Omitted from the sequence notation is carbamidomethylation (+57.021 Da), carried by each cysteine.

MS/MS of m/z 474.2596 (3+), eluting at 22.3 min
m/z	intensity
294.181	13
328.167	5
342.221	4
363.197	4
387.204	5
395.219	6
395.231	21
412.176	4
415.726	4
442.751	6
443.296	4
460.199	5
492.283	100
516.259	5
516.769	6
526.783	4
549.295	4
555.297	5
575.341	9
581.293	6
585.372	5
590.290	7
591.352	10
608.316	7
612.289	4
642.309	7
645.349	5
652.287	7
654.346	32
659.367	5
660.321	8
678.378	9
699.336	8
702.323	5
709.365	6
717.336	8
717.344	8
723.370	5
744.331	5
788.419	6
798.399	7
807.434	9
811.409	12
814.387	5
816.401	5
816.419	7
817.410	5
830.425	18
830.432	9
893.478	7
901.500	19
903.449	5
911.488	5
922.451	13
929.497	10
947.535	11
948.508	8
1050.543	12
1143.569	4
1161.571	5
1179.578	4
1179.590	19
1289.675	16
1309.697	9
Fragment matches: 492.283: y4, 654.346: y11²⁺, 395.231: y3, 901.500: a8, 1179.590: y10, 830.425: b7, 1289.675: y11-H2O, 922.451: y8, 294.181: y2, 1050.543: y9, 591.352: y5, 929.497: b8, 678.378: y6, 807.434: y7, 590.290: y10²⁺, 516.769: y9-H2O²⁺, 581.293: y10-H2O²⁺, 911.488: b8-H2O, 1161.571: y10-H2O, 645.349: y11-H2O²⁺, 555.297: b10-H2O²⁺, 363.197: b6-H2O²⁺
Proposed peptides:
1. IKEKDESVPTFK: near certain
PTMs: none
Chemical formula: C64H105N15O21
Monoisotopic mass: 1419.7609 Da
Intensity explained: 58%
Bond coverage: 10 of 11
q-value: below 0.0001
Precursor neutral mass: 1419.757 Da
Order not fixed by the main ion series: F11-K12

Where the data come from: Taxonomy: Chryseobacterium nematophagum. Sample details: material: culture supernatant (secreted proteins); time: overnight culture; extract: TCA precipitation. The proteins were cleaved with trypsin. Instrument = timsTOF HT.